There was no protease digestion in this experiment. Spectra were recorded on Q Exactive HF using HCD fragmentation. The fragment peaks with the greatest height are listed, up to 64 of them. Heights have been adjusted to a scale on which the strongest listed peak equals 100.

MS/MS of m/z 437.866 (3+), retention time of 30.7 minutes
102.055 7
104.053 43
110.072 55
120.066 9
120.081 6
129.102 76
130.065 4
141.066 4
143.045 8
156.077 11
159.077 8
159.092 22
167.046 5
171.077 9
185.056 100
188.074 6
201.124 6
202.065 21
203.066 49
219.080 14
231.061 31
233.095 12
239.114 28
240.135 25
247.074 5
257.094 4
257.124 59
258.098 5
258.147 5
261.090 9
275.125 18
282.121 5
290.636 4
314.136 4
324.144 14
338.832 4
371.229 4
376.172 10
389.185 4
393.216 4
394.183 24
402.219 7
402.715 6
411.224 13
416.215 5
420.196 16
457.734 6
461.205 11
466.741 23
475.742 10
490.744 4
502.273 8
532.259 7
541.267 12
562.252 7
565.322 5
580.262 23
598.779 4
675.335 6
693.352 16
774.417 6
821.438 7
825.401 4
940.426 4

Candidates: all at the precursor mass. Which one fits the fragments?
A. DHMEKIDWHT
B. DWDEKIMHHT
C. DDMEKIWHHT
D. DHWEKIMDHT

C
b and y ions matched: 4 for A, 4 for B, 12 for C and 4 for D.

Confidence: secure, 99%
Fragment annotation: 257.124 y2, 110.072 imm H, 203.066 a2, 104.053 imm M, 231.061 b2, 239.114 y2-H2O, 240.135 internal-EK-H2O, 394.183 y3, 466.741 y7-H2O(2+), 580.262 y4, 159.092 imm W, 275.125 internal-HH, 693.352 y5, 219.080 internal-DM-CO, 324.144 internal-WH, 411.224 y6(2+), 233.095 internal-ME-CO, 541.267 y8(2+), 461.205 internal-WHH, 475.742 y7(2+), 376.172 y3-H2O, 120.066 y1, 261.090 internal-ME, 502.273 internal-MEKI, 102.055 y1-H2O, 821.438 y6, 402.219 y6-H2O(2+), 562.252 y4-H2O, 532.259 y8-H2O(2+), 675.335 y5-H2O, 402.715 y6-NH3(2+), 247.074 internal-DM, 565.322 internal-KIWH, 258.147 internal-EK, 598.779 y9(2+), 371.229 internal-EKI, 290.636 y4(2+), 389.185 internal-MEK